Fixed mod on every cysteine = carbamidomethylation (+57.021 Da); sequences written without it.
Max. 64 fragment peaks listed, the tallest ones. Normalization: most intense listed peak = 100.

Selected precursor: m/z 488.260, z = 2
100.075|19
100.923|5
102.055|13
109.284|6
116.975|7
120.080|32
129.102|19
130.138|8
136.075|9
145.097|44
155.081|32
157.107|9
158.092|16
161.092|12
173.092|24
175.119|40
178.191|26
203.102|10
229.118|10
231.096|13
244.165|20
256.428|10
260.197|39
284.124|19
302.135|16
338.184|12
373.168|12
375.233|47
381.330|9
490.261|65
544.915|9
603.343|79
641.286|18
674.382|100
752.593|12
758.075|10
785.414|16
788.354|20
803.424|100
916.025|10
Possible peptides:
1. ATEAIDSLR | 99%
PTMs: none; Chemical formula: C40H70N12O16; Calculated mass: 974.5033 Da; Intensity explained: 68%; Bonds covered: 6 of 8; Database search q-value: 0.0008; Neutral mass: 974.505 Da; Stretches of unproven order: A1-T2, S7-L8
Assignments: [(175.119, "y1"), (375.233, "y3"), (490.261, "y4"), (603.343, "y5"), (674.382, "y6"), (803.424, "y7"), (173.092, "b2"), (302.135, "b3"), (373.168, "b4"), (157.107, "y1-H2O"), (158.092, "y1-NH3"), (785.414, "y7-H2O"), (155.081, "b2-H2O"), (284.124, "b3-H2O"), (145.097, "a2"), (203.102, "internal-TE-CO"), (229.118, "internal-ID"), (231.096, "internal-TE"), (102.055, "imm(E)")]

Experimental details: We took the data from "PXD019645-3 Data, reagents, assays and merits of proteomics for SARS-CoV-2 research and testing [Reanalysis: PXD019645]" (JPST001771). Conditions of this sample: material: cells. The protein sample was treated with trypsin for digestion. MS used: Orbitrap Fusion Lumos.